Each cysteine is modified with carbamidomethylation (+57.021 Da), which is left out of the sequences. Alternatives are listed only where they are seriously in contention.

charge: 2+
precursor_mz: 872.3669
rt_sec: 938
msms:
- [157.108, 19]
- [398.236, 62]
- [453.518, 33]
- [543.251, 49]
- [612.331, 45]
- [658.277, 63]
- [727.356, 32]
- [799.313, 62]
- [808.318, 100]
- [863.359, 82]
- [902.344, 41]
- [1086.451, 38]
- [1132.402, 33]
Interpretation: RAAEDDEDDDVDTKK with a sodium ion in place of a proton (+21.982 Da) (unlocalised)
ID confidence: about even
Observed mass: 1742.719 Da
Peak annotations: 612.331 y5 | 727.356 y6 +D | 1086.451 y9 +EDD | 543.251 b5 | 658.277 b6 +D | 902.344 b8 +ED | 1132.402 b10 +DD | 799.313 b14++ | 863.359 p-H2O++

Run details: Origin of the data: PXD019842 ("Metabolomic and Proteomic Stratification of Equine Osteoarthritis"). Sample origin: Equus caballus. Sample details: material: synovial fluid; extract: ProteoMiner depleted. Digestion of the proteins employed trypsin. Measurements were performed with Q Exactive as the instrument.